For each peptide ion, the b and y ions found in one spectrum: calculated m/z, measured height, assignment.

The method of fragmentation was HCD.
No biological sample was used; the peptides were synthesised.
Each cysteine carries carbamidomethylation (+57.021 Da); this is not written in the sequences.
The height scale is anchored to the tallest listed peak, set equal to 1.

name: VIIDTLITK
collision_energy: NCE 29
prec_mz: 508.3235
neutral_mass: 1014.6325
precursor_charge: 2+
mz: [803.487, 213.160, 690.403, 575.376, 916.571, 248.160, 361.245, 402.247, 474.329, 147.113, 458.789]
intensity: [1.000, 0.300, 0.240, 0.110, 0.090, 0.060, 0.050, 0.020, 0.020, 0.010, 0.010]
annotation: ["y7", "b2", "y6", "y5", "y8", "y2", "y3", "y7^2", "y4", "y1", "y8^2"]

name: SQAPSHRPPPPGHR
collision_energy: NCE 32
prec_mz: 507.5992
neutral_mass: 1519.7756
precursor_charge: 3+
mz: [617.831, 653.350, 216.098, 287.135, 569.305, 757.410, 175.119, 525.789, 466.252, 379.209, 457.259, 563.305, 660.358, 764.380]
intensity: [1.000, 0.750, 0.430, 0.120, 0.110, 0.110, 0.070, 0.060, 0.040, 0.030, 0.030, 0.030, 0.020, 0.010]
annotation: ["y11^2", "y12^2", "b2", "b3", "y10^2", "y7", "y1", "y9^2", "y4", "y7^2", "y8^2", "y5", "y6", "b7"]

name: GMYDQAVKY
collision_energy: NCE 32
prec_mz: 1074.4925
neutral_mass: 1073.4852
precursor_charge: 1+
mz: [666.255, 310.176, 467.159, 765.324, 409.245, 595.218, 352.133, 480.282, 608.340, 189.069, 723.367, 886.430, 893.419]
intensity: [1.000, 0.800, 0.470, 0.320, 0.280, 0.280, 0.260, 0.250, 0.250, 0.200, 0.130, 0.070, 0.040]
annotation: ["b6", "y2", "b4", "b7", "y3", "b5", "b3", "y4", "y5", "b2", "y6", "y7", "b8"]

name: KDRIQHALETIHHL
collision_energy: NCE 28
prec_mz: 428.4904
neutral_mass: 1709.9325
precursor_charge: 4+
mz: [425.238, 406.220, 546.301, 481.780, 269.161, 528.286, 620.352, 389.720, 596.825, 132.102, 519.304, 364.537, 749.394, 653.367, 721.897, 260.156, 481.600, 527.287, 283.828, 398.219, 467.261, 310.679, 321.523, 375.201]
intensity: [1.000, 0.780, 0.610, 0.561, 0.488, 0.463, 0.366, 0.317, 0.317, 0.293, 0.293, 0.268, 0.268, 0.195, 0.195, 0.122, 0.122, 0.122, 0.073, 0.073, 0.073, 0.049, 0.049, 0.049]
annotation: ["b7^2", "y3", "b9^2", "b8^2", "y2", "y13^3", "y5", "b6^2", "b10^2", "y1", "y4", "b9^3", "y6", "b11^2", "b12^2", "y4^2", "b12^3", "b13^3", "b7^3", "b10^3", "y8^2", "y5^2", "b8^3", "y6^2"]

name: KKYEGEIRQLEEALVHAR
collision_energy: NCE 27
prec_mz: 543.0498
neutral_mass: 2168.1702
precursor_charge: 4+
mz: [681.032, 787.912, 383.215, 482.283, 129.102, 638.334, 752.394, 478.944, 844.454, 192.111, 241.645, 333.706, 595.367, 687.872, 298.187, 501.932, 525.611, 810.944]
intensity: [1.000, 1.000, 0.857, 0.714, 0.571, 0.571, 0.571, 0.428, 0.428, 0.286, 0.286, 0.286, 0.286, 0.286, 0.143, 0.143, 0.143, 0.143]
annotation: ["y17^3", "b13^2", "y3", "y4", "b2^2", "y16^3", "b12^2", "y12^3", "b14^2", "y3^2", "y4^2", "y6^2", "y5", "b11^2", "y5^2", "b12^3", "b13^3", "y14^2"]

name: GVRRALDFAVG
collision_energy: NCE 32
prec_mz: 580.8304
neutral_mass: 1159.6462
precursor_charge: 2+
mz: [384.727, 493.780, 543.314, 458.262, 175.108, 552.320, 327.214, 469.299, 502.785, 848.462, 986.553]
intensity: [1.000, 0.240, 0.180, 0.080, 0.070, 0.030, 0.020, 0.010, 0.010, 0.010, 0.010]
annotation: ["b7^2", "b9^2", "b10^2", "b8^2", "y2", "y10^2", "b6^2", "b4", "y9^2", "y8", "b9"]

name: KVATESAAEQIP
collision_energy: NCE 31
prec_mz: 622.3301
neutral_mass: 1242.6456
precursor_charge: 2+
mz: [116.071, 1015.505, 1128.589, 758.404, 1016.490, 887.447, 687.367, 444.227, 229.155, 344.187, 508.256, 379.706, 529.298, 299.208, 616.330, 228.171, 400.255, 564.798]
intensity: [1.000, 1.000, 0.380, 0.370, 0.350, 0.310, 0.220, 0.160, 0.140, 0.100, 0.070, 0.060, 0.050, 0.040, 0.040, 0.020, 0.020, 0.020]
annotation: ["y1", "b10", "b11", "b8", "y10", "b9", "b7", "b9^2", "y2", "b7^2", "b10^2", "b8^2", "b5", "b3", "b6", "b2", "b4", "b11^2"]

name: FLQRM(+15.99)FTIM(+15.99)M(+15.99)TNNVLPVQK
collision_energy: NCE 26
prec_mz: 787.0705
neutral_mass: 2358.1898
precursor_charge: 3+
mz: [471.293, 888.418, 584.377, 1053.555, 940.471, 797.488, 147.113, 838.883, 653.828, 911.531, 1159.614, 275.171, 600.799, 944.960, 1200.590, 1012.579, 470.739, 527.281, 683.445]
intensity: [1.000, 0.340, 0.290, 0.270, 0.190, 0.170, 0.160, 0.140, 0.130, 0.130, 0.130, 0.120, 0.120, 0.120, 0.120, 0.110, 0.050, 0.050, 0.050]
annotation: ["y4", "b14^2", "y5", "b8", "b7", "y7", "y1", "b13^2", "y11^2", "y8", "y10", "y2", "b9^2", "b15^2", "b9", "y9", "b7^2", "b8^2", "y6"]

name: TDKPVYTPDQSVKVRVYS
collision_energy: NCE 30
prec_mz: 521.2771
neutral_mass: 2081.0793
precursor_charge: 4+
mz: [639.346, 426.566, 689.870, 704.361, 541.298, 590.820, 533.306, 751.446, 623.351, 524.283, 217.082, 403.208, 771.402, 937.547, 622.676, 106.050, 345.177, 352.684, 509.248, 805.409, 850.515, 869.462, 579.977, 661.018, 1065.605]
intensity: [1.000, 0.210, 0.160, 0.150, 0.110, 0.100, 0.070, 0.070, 0.060, 0.050, 0.040, 0.040, 0.040, 0.040, 0.030, 0.020, 0.020, 0.020, 0.020, 0.020, 0.020, 0.020, 0.010, 0.010, 0.010]
annotation: ["y11^2", "y11^3", "y12^2", "b6", "b5", "y10^2", "y9^2", "y6", "y5", "y4", "b2", "b7^2", "y13^2", "y8", "y16^3", "y1", "b3", "b6^2", "b9^2", "b7", "y7", "y15^2", "y15^3", "y17^3", "y9"]